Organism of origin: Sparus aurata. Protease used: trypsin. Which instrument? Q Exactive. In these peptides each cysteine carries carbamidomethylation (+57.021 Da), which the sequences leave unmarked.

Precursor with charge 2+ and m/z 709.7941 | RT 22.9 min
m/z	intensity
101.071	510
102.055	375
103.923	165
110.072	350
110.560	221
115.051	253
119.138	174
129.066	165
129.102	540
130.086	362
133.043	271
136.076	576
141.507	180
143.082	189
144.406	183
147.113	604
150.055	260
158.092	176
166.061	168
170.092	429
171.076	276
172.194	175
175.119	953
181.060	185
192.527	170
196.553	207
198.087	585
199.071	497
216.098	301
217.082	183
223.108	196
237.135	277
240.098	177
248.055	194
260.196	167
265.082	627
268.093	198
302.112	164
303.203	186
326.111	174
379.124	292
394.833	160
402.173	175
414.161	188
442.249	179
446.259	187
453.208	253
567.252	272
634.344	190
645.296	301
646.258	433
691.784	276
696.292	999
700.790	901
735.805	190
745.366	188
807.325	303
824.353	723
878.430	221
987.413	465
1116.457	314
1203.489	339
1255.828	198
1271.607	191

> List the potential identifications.
QSSEYQENYDR (firm)

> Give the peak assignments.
{"101.071": "a_1", "102.055": "E immonium", "136.076": "Y immonium", "158.092": "y_1-NH3", "175.119": "y_1", "198.087": "b_2-H2O", "199.071": "b_2-NH3", "216.098": "b_2", "217.082": "internal SE", "414.161": "b_4-H2O", "453.208": "y_3", "567.252": "y_4", "696.292": "y_5", "700.790": "precursor-H2O++", "807.325": "y_6-NH3", "824.353": "y_6", "987.413": "y_7", "1116.457": "y_8", "1203.489": "y_9"}

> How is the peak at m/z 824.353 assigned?
Ion y_6 is the peak at m/z 824.353: the last 6 residues (QENYDR), charge 1+.